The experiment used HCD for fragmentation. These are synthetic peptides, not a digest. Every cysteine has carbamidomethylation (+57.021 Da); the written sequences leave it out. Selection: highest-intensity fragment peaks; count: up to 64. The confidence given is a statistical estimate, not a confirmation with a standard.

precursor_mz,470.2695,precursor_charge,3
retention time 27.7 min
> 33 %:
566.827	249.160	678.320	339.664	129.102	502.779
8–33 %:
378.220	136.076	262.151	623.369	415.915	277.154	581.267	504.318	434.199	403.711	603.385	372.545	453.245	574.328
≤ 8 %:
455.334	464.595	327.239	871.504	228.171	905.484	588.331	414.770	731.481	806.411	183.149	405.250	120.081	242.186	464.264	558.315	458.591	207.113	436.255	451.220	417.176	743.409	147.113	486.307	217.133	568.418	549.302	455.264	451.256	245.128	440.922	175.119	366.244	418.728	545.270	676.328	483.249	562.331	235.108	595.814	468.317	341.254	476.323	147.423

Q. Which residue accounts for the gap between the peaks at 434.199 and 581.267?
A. Here the gap is 147.068, a match for phenylalanine (F) with its residue mass of 147.068.

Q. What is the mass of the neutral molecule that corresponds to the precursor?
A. Evaluating 3 × (m/z − 1.00728) gives 1407.787 Da.

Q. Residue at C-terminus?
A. R = arginine.

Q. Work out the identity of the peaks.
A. 175.119 is y1+ +R, 262.151 is y2+ +S, 434.199 is y4+ +GD, 581.267 is y5+ +F, 678.320 is y6+ +P, 339.664 is y6++, 806.411 is y7+ +K, 403.711 is y7++, 905.484 is y8+ +V, 453.245 is y8++, 502.779 is y9++ +V, 566.827 is y10++ +K, 378.220 is y10+++, 623.369 is y11++ +L, 415.915 is y11+++, 277.154 is b2+ +YL, 405.250 is b3+ +K, 504.318 is b4+ +V, 603.385 is b5+ +V, 731.481 is b6+ +K, 366.244 is b6++, 414.770 is b7++ +P, 574.328 is b10++ +FGD, 417.176 is y4-NH3+, 558.315 is y10-NH3++, 486.307 is b4-H2O+, 249.160 is a2+, 476.323 is a4+, 464.264 is p-H2O+++, 464.595 is p-NH3+++, 217.133 is internal PF-CO, 228.171 is internal KV, 242.186 is internal LK, 245.128 is internal PF, 327.239 is internal KVV, 341.254 is internal LKV, 455.334 is internal KVVK, 120.081 is imm. F, 136.076 is imm. Y

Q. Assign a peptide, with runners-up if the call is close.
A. YLKVVKPFGDSR
ID confidence: near certain, 99%